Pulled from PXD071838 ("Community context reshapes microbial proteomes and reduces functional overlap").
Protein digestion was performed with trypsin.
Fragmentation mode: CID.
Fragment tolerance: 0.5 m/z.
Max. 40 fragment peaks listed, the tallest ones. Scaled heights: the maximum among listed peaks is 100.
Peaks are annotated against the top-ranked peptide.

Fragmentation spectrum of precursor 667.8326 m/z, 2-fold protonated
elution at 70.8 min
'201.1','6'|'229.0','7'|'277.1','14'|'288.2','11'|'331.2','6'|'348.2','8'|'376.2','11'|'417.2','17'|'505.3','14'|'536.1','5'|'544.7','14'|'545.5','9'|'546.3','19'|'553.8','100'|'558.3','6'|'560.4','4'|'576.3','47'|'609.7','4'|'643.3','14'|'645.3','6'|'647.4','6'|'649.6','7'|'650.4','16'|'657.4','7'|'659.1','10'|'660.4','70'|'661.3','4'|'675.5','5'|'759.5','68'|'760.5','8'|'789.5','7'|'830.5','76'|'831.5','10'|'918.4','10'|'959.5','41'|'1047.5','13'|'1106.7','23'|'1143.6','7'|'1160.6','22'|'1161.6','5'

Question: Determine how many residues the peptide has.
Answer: A total of 11 residues.

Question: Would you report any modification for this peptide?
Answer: No reportable modification.

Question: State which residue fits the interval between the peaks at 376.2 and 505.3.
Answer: Measured gap 129.1 versus residue mass 129.0: a match to glutamate (E).

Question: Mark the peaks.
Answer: y2+ +IR = 288.2 | y3+ +E = 417.2 | y4+ +E = 546.3 | y5+ +N = 660.4 | y6+ +V = 759.5 | y7+ +A = 830.5 | y8+ +E = 959.5 | y9+ +F = 1106.7 | y9++ = 553.8 | b3+ +DIF = 376.2 | b4+ +E = 505.3 | b5+ +A = 576.3 | b6+ +V = 675.5 | b7+ +N = 789.5 | b8+ +E = 918.4 | b9+ +E = 1047.5 | b10+ +I = 1160.6 | y5-NH3+ = 643.3 | b5-H2O+ = 558.3 | b6-H2O+ = 657.4 | b10-NH3+ = 1143.6 | a2+ = 201.1 | a3+ = 348.2 | a6+ = 647.4 | parent-H2O++ = 659.1 | y5+ iso1 = 661.3 | y6+ iso1 = 760.5 | y7+ iso1 = 831.5 | b10+ iso1 = 1161.6

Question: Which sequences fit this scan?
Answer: DIFEAVNEEIR
Confidence: 0.99